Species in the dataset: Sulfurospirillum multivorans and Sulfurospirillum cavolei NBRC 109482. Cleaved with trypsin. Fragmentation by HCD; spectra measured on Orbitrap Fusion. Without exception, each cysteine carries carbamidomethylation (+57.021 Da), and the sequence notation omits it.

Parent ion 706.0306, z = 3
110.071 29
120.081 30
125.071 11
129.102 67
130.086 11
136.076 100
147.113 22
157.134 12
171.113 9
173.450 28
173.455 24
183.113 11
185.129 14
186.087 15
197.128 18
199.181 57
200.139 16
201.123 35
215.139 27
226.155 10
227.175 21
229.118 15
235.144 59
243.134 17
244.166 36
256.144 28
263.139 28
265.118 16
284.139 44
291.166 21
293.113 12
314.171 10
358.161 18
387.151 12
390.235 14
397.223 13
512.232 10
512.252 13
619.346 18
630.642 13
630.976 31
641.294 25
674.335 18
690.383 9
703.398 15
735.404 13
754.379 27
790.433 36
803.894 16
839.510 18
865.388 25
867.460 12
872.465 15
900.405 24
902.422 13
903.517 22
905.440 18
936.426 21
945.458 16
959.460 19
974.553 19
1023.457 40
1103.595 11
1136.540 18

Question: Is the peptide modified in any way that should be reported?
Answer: Yes, the peptide is modified: oxidation on M14.

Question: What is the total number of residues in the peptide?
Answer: Its length is 18 residues.

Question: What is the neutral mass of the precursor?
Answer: Multiplying (m/z − 1.00728) by 3 gives a neutral mass of 2115.070 Da.

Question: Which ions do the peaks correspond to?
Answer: 147.113 = y1 +K, 183.113 = y3^2+ +FA, 865.388 = y7, 936.426 = y8 +A, 1023.457 = y9 +S, 512.232 = y9^2+, 1136.540 = y10 +L, 803.894 = y14^2+, 945.458 = y16^2+ +PW, 630.642 = y16^3+, 227.175 = b2 +LL, 867.460 = b7, 129.102 = y1-H2O, 130.086 = y1-NH3, 200.139 = y2-H2O, 201.123 = y2-NH3, 959.460 = y9-CH4SO, 199.181 = a2, 358.161 = IDE internal, 397.223 = LPW internal, 512.252 = PWID internal, 641.294 = PWIDE internal, 754.379 = PWIDEL internal, 110.071 = imm H, 120.081 = imm F

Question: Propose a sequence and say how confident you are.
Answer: {"LLPWIDELLSASEM[+15.9949]HFAK": 0.99}